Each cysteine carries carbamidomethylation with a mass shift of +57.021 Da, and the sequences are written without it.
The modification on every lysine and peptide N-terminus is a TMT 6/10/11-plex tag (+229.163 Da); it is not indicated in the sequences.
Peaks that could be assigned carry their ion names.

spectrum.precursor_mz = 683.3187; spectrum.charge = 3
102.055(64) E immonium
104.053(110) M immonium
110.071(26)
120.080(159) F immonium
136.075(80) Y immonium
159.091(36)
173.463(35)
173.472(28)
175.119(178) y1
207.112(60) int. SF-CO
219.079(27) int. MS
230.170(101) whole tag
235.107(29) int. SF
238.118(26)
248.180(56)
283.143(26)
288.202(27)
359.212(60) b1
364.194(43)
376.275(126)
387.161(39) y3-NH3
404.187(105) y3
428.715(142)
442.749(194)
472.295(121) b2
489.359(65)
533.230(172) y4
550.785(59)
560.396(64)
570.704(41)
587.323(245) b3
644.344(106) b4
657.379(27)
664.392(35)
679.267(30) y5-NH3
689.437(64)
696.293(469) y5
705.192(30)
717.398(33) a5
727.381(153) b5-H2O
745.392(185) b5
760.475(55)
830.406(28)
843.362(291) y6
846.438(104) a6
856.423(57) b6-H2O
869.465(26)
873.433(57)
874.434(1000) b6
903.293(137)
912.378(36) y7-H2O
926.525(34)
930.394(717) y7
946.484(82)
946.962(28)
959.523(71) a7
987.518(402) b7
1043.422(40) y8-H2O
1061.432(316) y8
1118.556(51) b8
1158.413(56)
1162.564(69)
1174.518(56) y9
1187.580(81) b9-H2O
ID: EIN[Deamidated]GTELMSFYENDR 99%
Mods: deamidation on N3; Chemical formula: C85[13C]4H135N20[15N]O32S; Calculated mass: 2046.9407 Da; Precursor error: -3.1 ppm; Measured neutral mass: 2046.934 Da; Residues the ladder does not order: N13-D14

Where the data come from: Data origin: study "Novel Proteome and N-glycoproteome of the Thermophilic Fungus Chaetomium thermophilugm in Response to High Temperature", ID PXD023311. Species: Thermochaetoides thermophila. Enzymatic digestion was performed using trypsin. Data were collected with HCD fragmentation on Q Exactive Plus.